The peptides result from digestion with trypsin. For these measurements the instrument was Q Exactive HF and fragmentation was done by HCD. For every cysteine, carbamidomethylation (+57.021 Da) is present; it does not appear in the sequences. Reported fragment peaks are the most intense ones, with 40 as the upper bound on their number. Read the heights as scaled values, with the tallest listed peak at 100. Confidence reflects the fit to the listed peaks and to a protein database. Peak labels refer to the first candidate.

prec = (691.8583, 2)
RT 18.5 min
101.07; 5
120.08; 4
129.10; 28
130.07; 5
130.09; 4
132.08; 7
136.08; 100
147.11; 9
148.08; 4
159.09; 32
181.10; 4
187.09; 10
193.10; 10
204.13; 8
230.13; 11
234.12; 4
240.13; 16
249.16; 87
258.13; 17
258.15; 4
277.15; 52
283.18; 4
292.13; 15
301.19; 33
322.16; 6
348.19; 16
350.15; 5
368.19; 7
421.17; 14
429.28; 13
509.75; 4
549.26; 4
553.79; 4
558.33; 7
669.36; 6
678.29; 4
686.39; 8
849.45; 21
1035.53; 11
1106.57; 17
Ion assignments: y(1) +K 147.11, y(2) +G 204.13, y(3) +P 301.19, y(4) +K 429.28, y(5) +E 558.33, y(6) +Q 686.39, y(7) +Y 849.45, y(8) +W 1035.53, y(9) +A 1106.57, y(9)(2+) 553.79, b(2) +YL 277.15, b(3) +A 348.19, y(1)-H2O 129.10, y(1)-NH3 130.09, y(3)-H2O 283.18, y(6)-NH3 669.36, y(8)-NH3(2+) 509.75, a(2) 249.16, internal AW-CO 230.13, internal EK-H2O 240.13, internal AW 258.13, internal EK 258.15, internal YQ 292.13, internal WY-CO 322.16, internal WY 350.15, internal YQE 421.17, immonium Q 101.07, immonium Y 136.08, immonium W 159.09
What it could be:
1. YLAWYQEKPGK 0.99
Formula: C67H95N15O17 | Error: -0.7 ppm | Intensity explained: 90% | Neutral mass: 1381.702 Da | Order not shown by the fragments: Y1-L2